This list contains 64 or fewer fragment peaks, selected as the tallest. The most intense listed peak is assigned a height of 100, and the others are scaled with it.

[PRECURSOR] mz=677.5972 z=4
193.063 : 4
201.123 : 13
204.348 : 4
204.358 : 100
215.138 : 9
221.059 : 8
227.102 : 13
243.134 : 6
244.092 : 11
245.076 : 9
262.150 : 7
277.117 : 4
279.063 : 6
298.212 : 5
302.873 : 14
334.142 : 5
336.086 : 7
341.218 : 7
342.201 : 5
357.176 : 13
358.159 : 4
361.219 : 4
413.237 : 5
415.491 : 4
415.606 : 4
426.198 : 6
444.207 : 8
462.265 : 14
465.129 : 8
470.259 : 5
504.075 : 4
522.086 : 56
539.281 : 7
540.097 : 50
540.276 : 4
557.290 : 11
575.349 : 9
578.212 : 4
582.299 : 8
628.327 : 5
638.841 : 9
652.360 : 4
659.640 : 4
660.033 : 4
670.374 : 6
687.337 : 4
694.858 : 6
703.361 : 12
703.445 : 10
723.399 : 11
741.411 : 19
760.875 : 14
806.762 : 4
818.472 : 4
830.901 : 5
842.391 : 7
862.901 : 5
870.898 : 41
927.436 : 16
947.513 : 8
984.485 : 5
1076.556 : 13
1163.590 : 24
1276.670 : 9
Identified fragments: y2 = 262.15 | y3 = 361.22 | y4 = 462.27 | y5 = 575.35 | y6 = 703.45 | y7 = 818.47 | y8 = 947.51 | y9 = 1076.56 | y10 = 1163.59 | y10++ = 582.30 | y11 = 1276.67 | y11++ = 638.84 | y12++ = 703.36 | y13++ = 760.88 | y14++ = 842.39 | y15++ = 870.90 | y16++ = 927.44 | b2 = 201.12 | b4 = 444.21 | b5 = 557.29 | b6 = 670.37 | b7 = 741.41 | b4-H2O = 426.20 | b5-H2O = 539.28 | b6-H2O = 652.36 | b7-H2O = 723.40 | int. GM(+31.99)-CO = 193.06 | int. LT = 215.14 | int. GM(+31.99) = 221.06 | int. EL = 243.13 | int. QD = 244.09 | int. DE = 245.08 | int. M(+31.99)D = 279.06 | int. IIA = 298.21 | int. LGM(+31.99) = 334.14 | int. GM(+31.99)D = 336.09 | int. DII = 342.20 | int. LQD = 357.18 | int. DEL = 358.16 | int. DIIA = 413.24 | int. GM(+31.99)DE = 465.13 | int. LQDI = 470.26
Proposed peptide: SLQDIIAILGM(+31.99)DELSEEDKLTVSR (fairly high)
Molecular formula: C114H195N29O44S | Protein match: ATP synthase F(1) complex catalytic subunit beta, mitochondrial (Atp5f1b, P56480) | Protein positions: 433-456 | Species: Mus musculus | Stretches of unproven order: S1-L2, Q3-D4, S23-R24

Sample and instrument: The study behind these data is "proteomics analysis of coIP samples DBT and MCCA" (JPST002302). This sample is of Mus musculus origin. Sample conditions: treatment: anti-MCCA antibody pull-down. Digestion protease: trypsin. Instrument and fragmentation method: Q Exactive, HCD.